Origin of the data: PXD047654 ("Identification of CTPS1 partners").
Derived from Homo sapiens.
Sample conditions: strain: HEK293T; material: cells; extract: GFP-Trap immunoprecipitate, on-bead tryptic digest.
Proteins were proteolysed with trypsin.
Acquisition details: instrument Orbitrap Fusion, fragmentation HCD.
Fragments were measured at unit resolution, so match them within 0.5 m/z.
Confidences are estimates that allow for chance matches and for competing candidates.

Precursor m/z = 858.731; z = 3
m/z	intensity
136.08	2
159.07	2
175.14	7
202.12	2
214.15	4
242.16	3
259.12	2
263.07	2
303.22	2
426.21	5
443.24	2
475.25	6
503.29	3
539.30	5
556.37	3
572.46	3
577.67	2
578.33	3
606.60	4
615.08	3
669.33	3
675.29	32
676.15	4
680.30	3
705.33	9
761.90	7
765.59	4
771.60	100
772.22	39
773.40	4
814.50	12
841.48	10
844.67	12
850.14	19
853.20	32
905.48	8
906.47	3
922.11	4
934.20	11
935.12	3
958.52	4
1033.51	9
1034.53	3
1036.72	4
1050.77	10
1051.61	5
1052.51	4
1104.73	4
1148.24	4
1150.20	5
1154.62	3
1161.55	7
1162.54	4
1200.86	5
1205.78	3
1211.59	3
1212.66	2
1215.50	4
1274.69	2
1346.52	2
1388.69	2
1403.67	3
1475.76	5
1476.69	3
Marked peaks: {"175.14": "y1+ +R", "475.25": "y4+ +AQT", "761.90": "y13++", "934.20": "y16++ +SAW", "675.29": "y17+++ +R", "771.60": "y20+++ +SSD", "263.07": "b2+ +FD", "1215.50": "b10+", "1346.52": "b11+ +M", "1403.67": "b12+ +G", "922.11": "b16++", "1050.77": "b18++ +QE", "1150.20": "b20++ +AQ", "958.52": "y8-NH3+", "1154.62": "y10-NH3+", "1211.59": "y11-NH3+", "136.08": "Y immonium", "159.07": "W immonium", "1212.66": "y11-NH3+ M+1"}
Proposed peptide: FDSSDRSAWYMGPVSRQEAQTR, very strong, 99%
Modifications: none
Monoisotopic mass: 2573.1717 Da
Share of listed intensity explained: 43%
Bond coverage: 11 of 21
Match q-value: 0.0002
Protein match: Crk-like protein (CRKL, P46109)
Observed mass: 2573.171 Da
Order not shown by the fragments: F1-D2, S3-D5, S7-W9, P13-R16, Q17-E18, A19-Q20